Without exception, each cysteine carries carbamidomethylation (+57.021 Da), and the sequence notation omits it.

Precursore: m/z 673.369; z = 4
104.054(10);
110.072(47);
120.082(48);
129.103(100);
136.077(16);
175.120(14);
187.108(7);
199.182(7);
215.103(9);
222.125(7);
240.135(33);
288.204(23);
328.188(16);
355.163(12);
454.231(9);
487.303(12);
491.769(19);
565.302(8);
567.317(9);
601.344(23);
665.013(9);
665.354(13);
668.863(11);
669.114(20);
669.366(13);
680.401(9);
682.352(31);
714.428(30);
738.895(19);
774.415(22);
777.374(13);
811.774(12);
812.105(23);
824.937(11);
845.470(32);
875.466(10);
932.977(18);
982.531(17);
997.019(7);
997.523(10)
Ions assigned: 175.120 is y1, 288.204 is y2, 487.303 is y5, 601.344 is y6, 714.428 is y7, 845.470 is y8, 982.531 is y9, 491.769 is y9^2+, 565.302 is y10^2+, 682.352 is y12^2+, 738.895 is y13^2+, 774.415 is y14^2+, 824.937 is y15^2+, 875.466 is y16^2+, 932.977 is y17^2+, 997.019 is y18^2+, 665.013 is y18^3+, 811.774 is y22^3+, 240.135 is b2-18, 355.163 is b3-18, 454.231 is b4-18, 567.317 is b5-18, 680.401 is b6-18, 668.863 is precursor-18^4+, 669.114 is precursor-17^4+, 187.108 is int(DV-28), 215.103 is int(DV), 328.188 is int(DVL), 104.054 is immonium M, 110.072 is immonium H, 120.082 is immonium F, 665.354 is y18^3+ isotope, 669.366 is precursor-17^4+ isotope, 812.105 is y22^3+ isotope, 997.523 is y18^2+ isotope
Likeliest peptide: EKDVLIKDTTALSFFHMLNGAALR (almost certain)
Monoisotopic mass: 2689.4262 Da; Share of listed intensity explained: 81%; Protein: Leucine-rich PPR motif-containing protein, mitochondrial (LRPPRC, P42704); Location: 776-799; Species: Homo sapiens

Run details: The sample was prepared from Homo sapiens. The sample: material: cell line; strain: TYKNU. Digested with trypsin. Fragmentation by HCD.